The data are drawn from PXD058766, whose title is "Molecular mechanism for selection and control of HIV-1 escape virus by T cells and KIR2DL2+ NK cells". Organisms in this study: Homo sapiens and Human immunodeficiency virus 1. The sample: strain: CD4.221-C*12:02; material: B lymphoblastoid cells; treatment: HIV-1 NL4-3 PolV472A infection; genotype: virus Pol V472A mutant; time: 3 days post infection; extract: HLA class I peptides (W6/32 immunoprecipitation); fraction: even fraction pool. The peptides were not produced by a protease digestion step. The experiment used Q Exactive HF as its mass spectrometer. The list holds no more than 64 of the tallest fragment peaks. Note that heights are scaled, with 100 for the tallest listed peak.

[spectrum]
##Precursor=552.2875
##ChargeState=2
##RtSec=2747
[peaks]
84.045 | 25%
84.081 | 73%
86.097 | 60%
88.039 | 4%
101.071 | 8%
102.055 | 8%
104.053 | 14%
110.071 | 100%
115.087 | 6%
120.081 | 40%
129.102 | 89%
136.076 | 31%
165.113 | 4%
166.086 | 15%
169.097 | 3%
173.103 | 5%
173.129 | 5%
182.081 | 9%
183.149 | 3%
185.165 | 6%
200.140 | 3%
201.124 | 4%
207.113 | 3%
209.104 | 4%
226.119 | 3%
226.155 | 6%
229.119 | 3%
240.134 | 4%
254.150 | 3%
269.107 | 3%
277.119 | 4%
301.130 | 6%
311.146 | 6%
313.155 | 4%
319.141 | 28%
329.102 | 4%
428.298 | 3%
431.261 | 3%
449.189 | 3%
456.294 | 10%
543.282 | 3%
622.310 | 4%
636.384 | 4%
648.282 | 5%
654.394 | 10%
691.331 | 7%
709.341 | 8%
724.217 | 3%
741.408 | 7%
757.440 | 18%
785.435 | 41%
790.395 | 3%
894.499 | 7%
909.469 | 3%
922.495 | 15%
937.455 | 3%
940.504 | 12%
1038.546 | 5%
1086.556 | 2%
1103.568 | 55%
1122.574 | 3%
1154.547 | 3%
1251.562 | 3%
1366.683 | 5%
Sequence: RSIVPTMHY
Confidence: very strong
Runners-up: nothing close
Modifications: none | Chemical formula: C49H78N14O13S | Calculated mass: 1102.5593 Da | Error: +1.0 ppm | Explained intensity: 50% | Taxon: Homo sapiens | Neutral mass: 1102.560 Da | Residues the ladder does not order: R1-V4, P5-T6
Fragment ions:
182.081: y1
319.141: y2
648.282: y5
456.294: b4
654.394: b6
785.435: b7
922.495: b8
301.130: y2-H2O
636.384: b6-H2O
428.298: a4
757.440: a7
894.499: a8
543.282: parent-H2O(2+)
1103.568: parent
86.097: imm L/I
104.053: imm M
110.071: imm H
136.076: imm Y